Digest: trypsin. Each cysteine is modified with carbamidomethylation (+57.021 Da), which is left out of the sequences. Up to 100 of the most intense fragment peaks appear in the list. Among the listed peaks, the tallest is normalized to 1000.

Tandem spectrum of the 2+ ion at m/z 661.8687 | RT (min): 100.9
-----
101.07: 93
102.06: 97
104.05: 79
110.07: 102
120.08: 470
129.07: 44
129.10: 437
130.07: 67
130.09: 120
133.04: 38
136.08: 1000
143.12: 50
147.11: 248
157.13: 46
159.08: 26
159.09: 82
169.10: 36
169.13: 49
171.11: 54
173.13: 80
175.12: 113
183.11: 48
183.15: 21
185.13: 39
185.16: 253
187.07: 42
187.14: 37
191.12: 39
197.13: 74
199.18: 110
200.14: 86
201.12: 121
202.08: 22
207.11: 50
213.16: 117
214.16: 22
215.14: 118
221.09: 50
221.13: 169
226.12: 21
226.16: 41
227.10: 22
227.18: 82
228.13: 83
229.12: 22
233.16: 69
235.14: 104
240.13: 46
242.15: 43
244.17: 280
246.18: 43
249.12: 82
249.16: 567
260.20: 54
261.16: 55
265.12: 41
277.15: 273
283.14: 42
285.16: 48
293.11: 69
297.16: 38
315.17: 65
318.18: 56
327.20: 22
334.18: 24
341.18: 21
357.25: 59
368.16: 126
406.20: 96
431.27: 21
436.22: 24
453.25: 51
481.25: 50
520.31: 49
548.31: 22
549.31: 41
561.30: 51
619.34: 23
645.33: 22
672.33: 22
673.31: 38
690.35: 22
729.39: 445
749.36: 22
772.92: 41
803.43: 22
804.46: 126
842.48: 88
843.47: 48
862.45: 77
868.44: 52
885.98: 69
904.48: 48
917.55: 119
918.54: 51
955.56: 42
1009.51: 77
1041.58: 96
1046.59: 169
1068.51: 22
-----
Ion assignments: 147.11 [y1]; 244.17 [y2]; 357.25 [y3]; 520.31 [y4]; 804.46 [y7]; 917.55 [y8]; 1046.59 [y9]; 277.15 [b2]; 406.20 [b3]; 690.35 [b6]; 803.43 [b7]; 129.10 [y1-18]; 130.09 [y1-17]; 226.16 [y2-18]; 672.33 [b6-18]; 673.31 [b6-17]; 249.16 [a2]; 285.16 [int. LGN]; 102.06 [E immonium]; 136.08 [Y immonium]
Peptide candidates:
1. LYELGNIYLPK (0.99)
Elemental formula: C64H99N13O17 | Mass error: -4.0 ppm | Matched intensity: 41% | Cleavages seen: 8 of 10 | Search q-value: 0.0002 | Stretches of unproven order: L1-Y2, G5-N6